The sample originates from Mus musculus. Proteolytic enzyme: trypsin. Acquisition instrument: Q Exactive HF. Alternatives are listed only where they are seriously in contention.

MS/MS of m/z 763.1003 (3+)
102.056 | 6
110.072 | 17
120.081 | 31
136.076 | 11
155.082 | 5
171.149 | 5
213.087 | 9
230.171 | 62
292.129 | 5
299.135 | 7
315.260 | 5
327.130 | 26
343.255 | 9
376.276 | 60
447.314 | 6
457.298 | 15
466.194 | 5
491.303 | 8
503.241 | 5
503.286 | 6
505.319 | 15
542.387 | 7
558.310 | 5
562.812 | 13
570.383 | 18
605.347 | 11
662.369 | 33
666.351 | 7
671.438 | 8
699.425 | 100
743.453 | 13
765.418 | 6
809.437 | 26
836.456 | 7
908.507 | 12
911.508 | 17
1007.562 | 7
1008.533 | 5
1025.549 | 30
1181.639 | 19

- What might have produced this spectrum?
  [TMT6plex]-LNLEPDNVGVVVFGNDK[TMT6plex] [0.99]

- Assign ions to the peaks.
  imm. E = 102.056, imm. F = 120.081, internal PD = 213.087, cleaved tag = 230.171, a1+ = 315.260, internal PDN = 327.130, b1+ = 343.255, y1+ = 376.276, b2+ = 457.298, y2+ = 491.303, a3+ = 542.387, b3+ = 570.383, y3+ = 605.347, y4+ = 662.369, b4+ = 699.425, y5+ = 809.437, y6+ = 908.507, b6+ = 911.508, b7+ = 1025.549, b9+ = 1181.639

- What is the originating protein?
  ATP synthase F(1) complex subunit alpha, mitochondrial (Atp5f1a, Q03265), residues 107 to 123.

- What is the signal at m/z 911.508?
  m/z 911.508 corresponds to b6+, i.e. the first 6 residues (LNLEPD), charge 1+.

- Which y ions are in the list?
  y1, y2, y3, y4, y5 and y6.

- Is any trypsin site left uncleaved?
  Zero.